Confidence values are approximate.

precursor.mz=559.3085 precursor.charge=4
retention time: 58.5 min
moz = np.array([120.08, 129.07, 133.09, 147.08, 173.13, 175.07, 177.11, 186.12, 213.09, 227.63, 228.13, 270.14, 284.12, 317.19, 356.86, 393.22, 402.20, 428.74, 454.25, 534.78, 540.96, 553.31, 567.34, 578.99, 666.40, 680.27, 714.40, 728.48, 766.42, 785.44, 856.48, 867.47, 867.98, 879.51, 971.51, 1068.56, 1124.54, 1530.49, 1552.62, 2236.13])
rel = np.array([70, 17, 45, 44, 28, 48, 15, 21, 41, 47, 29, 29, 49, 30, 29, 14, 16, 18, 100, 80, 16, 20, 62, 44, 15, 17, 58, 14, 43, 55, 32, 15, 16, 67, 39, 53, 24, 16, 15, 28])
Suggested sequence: SSLNVLRPGEIPDAAFIHAAR
Est. probability: 0.99
Alternatives: -
Chemical formula: C99H160N30O29
Calculated monoisotopic mass: 2233.1967 Da
Precursor mass error: +3.6 ppm
Share of listed intensity explained: 68%
Backbone bonds with an ion: 11 of 20
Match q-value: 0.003
Observed mass: 2233.205 Da
Termini: one end was not made by the enzyme
Order taken from the database: L3-N4, V5-L6, R7-I11, A19-R21
What each peak is: 317.19 (y3), 454.25 (y4), 227.63 (y4++), 567.34 (y5), 714.40 (y6), 785.44 (y7), 393.22 (y7++), 856.48 (y8), 428.74 (y8++), 971.51 (y9), 1068.56 (y10), 534.78 (y10++), 356.86 (y10+++), 540.96 (y15+++), 175.07 (b2), 402.20 (b4), 270.14 (b3-H2O), 147.08 (a2), 213.09 (internal PD), 228.13 (internal LN), 284.12 (internal PGE), 120.08 (imm F)

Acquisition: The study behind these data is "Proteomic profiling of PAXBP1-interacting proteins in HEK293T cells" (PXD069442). The sample analysed here came from Homo sapiens. Digestion protease: trypsin. Tandem mass spectra were obtained on Orbitrap Fusion by means of HCD fragmentation.